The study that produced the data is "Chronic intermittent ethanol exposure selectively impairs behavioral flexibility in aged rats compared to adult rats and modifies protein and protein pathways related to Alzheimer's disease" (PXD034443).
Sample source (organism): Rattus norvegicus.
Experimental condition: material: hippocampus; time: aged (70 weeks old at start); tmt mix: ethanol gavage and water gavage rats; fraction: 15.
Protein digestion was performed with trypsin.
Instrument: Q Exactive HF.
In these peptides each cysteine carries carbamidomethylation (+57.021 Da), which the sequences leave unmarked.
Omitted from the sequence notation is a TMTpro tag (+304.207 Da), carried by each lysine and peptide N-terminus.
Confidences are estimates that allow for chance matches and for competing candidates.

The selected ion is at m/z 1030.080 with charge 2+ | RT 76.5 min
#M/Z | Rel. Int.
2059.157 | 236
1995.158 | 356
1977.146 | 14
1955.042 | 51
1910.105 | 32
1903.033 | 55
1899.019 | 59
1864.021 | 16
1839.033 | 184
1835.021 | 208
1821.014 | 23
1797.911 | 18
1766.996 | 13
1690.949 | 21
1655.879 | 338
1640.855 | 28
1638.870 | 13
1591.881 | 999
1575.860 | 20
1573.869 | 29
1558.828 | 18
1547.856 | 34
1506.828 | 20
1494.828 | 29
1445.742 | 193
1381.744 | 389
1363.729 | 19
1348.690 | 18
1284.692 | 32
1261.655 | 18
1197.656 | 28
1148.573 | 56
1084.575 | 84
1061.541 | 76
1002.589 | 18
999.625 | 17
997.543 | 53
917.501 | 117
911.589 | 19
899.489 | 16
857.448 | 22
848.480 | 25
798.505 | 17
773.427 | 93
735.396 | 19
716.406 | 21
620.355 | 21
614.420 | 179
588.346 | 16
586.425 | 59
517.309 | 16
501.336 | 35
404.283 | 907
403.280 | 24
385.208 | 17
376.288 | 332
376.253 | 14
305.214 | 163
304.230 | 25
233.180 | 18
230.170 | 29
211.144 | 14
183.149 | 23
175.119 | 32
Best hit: VPLPSLSPTM[+15.9949]QAGTIAR (secure, 99%)
Modified residues: oxidation on M10; Calculated mass: 2058.1468 Da; From protein: Dihydrolipoyllysine-residue acetyltransferase component of pyruvate dehydrogenase complex, mitochondrial (Dlat, P08461); Position in protein: 85-101; Organism: Rattus norvegicus; Observed mass: 2058.145 Da
Interpreted peaks: y1 = 175.119, whole tag = 305.214, a1 = 376.288, internal PSLS = 385.208, b1 = 404.283, b2 = 501.336, y5 = 517.309, a3 = 586.425, y6 = 588.346, b3 = 614.420, y7 = 716.406, b5 = 798.505, b6 = 911.589, y10-CH4SO = 997.543, y10 = 1061.541, y11-CH4SO = 1084.575, y11 = 1148.573, y12-CH4SO = 1197.656, y12 = 1261.655, y13-CH4SO = 1284.692, y13 = 1348.690, y14-CH4SO = 1381.744, y14 = 1445.742, y15-CH4SO = 1494.828, y15 = 1558.828, y16-CH4SO = 1591.881, y16 = 1655.879, precursor = 2059.157